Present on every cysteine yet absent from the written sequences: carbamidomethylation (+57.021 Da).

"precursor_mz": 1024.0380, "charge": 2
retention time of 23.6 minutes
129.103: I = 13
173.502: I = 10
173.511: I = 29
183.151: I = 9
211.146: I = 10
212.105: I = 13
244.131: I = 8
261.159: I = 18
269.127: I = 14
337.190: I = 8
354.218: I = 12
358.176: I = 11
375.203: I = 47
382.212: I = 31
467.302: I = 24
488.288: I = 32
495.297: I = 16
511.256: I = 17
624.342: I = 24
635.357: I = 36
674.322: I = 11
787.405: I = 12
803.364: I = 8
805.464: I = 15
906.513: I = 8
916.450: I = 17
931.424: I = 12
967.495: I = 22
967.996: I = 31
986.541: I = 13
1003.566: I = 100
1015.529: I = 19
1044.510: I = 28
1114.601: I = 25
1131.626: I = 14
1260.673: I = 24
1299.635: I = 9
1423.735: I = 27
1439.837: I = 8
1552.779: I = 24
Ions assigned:
* 261.16 = y2 +NK
* 375.20 = y3 +N
* 488.29 = y4 +I
* 635.36 = y5 +F
* 805.46 = y7 +GL
* 906.51 = y8 +T
* 1003.57 = y9 +P
* 1131.63 = y10 +Q
* 1260.67 = y11 +E
* 1423.74 = y12 +Y
* 1552.78 = y13 +E
* 967.50 = y17^2
* 211.15 = b2 +LP
* 382.21 = b4 +NG
* 495.30 = b5 +L
* 624.34 = b6 +E
* 787.41 = b7 +Y
* 916.45 = b8 +E
* 1044.51 = b9 +Q
* 1299.64 = b12 +PTG
* 129.10 = y1-H2O
* 244.13 = y2-NH3
* 358.18 = y3-NH3
* 986.54 = y9-NH3
* 1114.60 = y10-NH3
* 183.15 = a2
* 354.22 = a4
* 467.30 = a5
* 1015.53 = precursor-NH3^2
* 212.11 = int(PN)
* 269.13 = int(PNG)
* 511.26 = int(PNGLE)
* 674.32 = int(PNGLEY)
* 968.00 = y17^2+i
Candidate: LPNGLEYEQPTGLFINNK
P(correct): 0.99
Mods: none | Explained intensity: 91% | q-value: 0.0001 | Neutral mass: 2046.061 Da

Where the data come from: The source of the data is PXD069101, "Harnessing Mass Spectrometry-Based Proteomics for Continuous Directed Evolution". The sample was taken from Saccharomyces cerevisiae. Recorded for this sample: method: nano C18 LC, Orbitrap Fusion DDA, label-free. Digestion enzyme: trypsin. Fragmentation = HCD.